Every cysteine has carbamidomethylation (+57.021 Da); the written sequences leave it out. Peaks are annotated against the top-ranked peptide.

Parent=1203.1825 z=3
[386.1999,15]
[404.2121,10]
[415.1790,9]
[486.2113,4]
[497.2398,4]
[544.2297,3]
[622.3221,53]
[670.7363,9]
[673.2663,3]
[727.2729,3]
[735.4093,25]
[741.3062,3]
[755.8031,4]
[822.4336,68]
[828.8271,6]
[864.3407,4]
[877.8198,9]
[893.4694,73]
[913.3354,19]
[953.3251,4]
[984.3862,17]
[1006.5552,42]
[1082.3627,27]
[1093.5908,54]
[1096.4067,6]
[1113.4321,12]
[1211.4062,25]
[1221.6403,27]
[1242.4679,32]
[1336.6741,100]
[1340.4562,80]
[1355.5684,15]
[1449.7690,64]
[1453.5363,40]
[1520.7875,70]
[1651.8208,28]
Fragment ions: 386.1999 is y3-H2O, 404.2121 is y3, 415.1790 is internal ELGD, 622.3221 is y5, 735.4093 is y6, 741.3062 is b8-H3PO4, 822.4336 is y7, 893.4694 is y8, 953.3251 is b9, 984.3862 is b10-H3PO4, 1006.5552 is y9, 1082.3627 is b10, 1093.5908 is y10, 1113.4321 is b11-H3PO4, 1211.4062 is b11, 1221.6403 is y11, 1242.4679 is b12-H3PO4, 1336.6741 is y12, 1340.4562 is b12, 1355.5684 is b13-H3PO4, 1449.7690 is y13, 1453.5363 is b13, 1520.7875 is y14, 1651.8208 is y15
Proposed peptides: {"ALGGEDS[Phospho]ENEEELGDEAMMALDQSLASLFAEQK": "confident, 99%"}
Elemental formula: C146H232N37O63PS2
Calculated monoisotopic mass: 3606.5267 Da
Mass error: -0.3 ppm
From protein: Myb-binding protein 1A (MYBBP1A, Q9BQG0)
Location: 769-801
Species: Homo sapiens
Order not shown by the fragments: A1-N9, G14-M18, F29-A30, E31-K33

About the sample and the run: Sample origin: Homo sapiens. Recorded for this sample: strain: P31/FUJ; material: acute myeloid leukaemia cell line cells; health: acute myeloid leukaemia; treatment: cytarabine; dose: 2 µM; time: 24 h; extract: phosphopeptide enrichment (TiO2). Enzyme: trypsin. The measurements were made on Q Exactive.